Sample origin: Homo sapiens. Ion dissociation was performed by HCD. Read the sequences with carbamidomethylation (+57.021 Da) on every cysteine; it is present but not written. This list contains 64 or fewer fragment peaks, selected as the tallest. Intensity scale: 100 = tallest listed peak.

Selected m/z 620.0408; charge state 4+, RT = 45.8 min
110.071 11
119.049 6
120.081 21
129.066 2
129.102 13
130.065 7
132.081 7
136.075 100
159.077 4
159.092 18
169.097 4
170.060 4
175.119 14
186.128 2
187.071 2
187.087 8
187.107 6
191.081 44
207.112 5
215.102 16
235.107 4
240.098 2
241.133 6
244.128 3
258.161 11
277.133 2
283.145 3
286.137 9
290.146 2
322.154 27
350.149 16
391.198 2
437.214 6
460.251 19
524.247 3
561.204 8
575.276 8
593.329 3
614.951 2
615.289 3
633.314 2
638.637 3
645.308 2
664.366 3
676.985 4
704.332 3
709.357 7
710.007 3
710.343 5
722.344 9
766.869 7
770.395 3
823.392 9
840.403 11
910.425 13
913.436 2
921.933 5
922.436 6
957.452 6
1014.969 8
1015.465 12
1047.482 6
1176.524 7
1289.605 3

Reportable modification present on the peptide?
None.

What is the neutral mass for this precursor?
It is 2476.134 Da, since (m/z − 1.00728) × 4 gives that value.

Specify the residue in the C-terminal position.
Arginine [R].

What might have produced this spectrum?
#1 YWVDAYFDKIEHSTFDGLDR, 99%

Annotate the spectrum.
{"110.071": "imm H", "120.081": "imm F", "136.075": "imm Y", "159.077": "int DA-CO", "159.092": "imm W", "175.119": "y1", "187.071": "int DA", "187.107": "int VD-CO", "207.112": "int AY-CO", "215.102": "int VD", "235.107": "int AY", "244.128": "int DK", "286.137": "int VDA", "290.146": "y2", "322.154": "a2", "350.149": "b2", "391.198": "int FDK", "460.251": "y4", "524.247": "y9++", "575.276": "y5", "638.637": "y16+++", "645.308": "y11++", "676.985": "y17+++", "704.332": "y6-H2O", "709.357": "y12++", "710.007": "y18+++", "710.343": "y18+++ 13C", "722.344": "y6", "766.869": "y13++", "823.392": "y7", "840.403": "y14++", "910.425": "y8", "921.933": "y15++", "922.436": "y15++ 13C", "957.452": "y16++", "1014.969": "y17++", "1015.465": "y17++ 13C", "1047.482": "y9", "1176.524": "y10", "1289.605": "y11"}

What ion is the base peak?
The ion imm Y gives the peak at m/z 136.075; it corresponds to the immonium ion of tyrosine.